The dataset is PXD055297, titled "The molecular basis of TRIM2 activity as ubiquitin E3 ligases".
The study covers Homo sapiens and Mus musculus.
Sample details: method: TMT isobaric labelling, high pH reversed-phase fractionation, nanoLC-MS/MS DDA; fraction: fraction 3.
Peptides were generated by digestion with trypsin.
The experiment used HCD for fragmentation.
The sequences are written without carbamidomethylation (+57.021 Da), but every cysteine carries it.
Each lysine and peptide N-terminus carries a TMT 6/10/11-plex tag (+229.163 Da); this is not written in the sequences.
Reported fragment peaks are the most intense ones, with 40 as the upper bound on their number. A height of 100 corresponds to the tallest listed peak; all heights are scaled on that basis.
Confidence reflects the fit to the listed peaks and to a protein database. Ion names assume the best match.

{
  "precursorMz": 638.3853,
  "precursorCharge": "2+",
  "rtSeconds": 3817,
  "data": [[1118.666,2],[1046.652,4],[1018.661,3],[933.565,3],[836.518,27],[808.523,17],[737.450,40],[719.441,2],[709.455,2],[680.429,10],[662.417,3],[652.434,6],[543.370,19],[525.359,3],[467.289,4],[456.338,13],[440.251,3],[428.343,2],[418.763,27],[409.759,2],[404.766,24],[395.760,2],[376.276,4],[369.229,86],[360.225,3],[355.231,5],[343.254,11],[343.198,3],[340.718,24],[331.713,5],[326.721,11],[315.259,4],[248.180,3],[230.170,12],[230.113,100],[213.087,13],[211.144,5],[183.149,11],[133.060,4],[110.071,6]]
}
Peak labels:
- 133.060: y1
- 230.113: y2
- 343.198: y3
- 440.251: y4
- 343.254: b1
- 456.338: b2
- 543.370: b3
- 680.429: b4
- 737.450: b5
- 369.229: b5++
- 836.518: b6
- 418.763: b6++
- 933.565: b7
- 467.289: b7++
- 1046.652: b8
- 213.087: y2-NH3
- 525.359: b3-H2O
- 662.417: b4-H2O
- 719.441: b5-H2O
- 360.225: b5-H2O++
- 409.759: b6-H2O++
- 315.259: a1
- 428.343: a2
- 652.434: a4
- 709.455: a5
- 808.523: a6
- 1018.661: a8
- 183.149: int. PL-CO
- 211.144: int. PL
- 110.071: H immonium
- 230.170: whole tag
Suggested sequence: LLSHGVPLPN
Probability: 99%
PTMs: only the fixed ones | Calculated monoisotopic mass: 1274.7550 Da | Error: +0.9 ppm | Explained intensity: 85% | Bonds covered: 9 of 9 | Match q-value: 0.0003 | Precursor neutral mass: 1274.756 Da | Residues the ladder does not order: none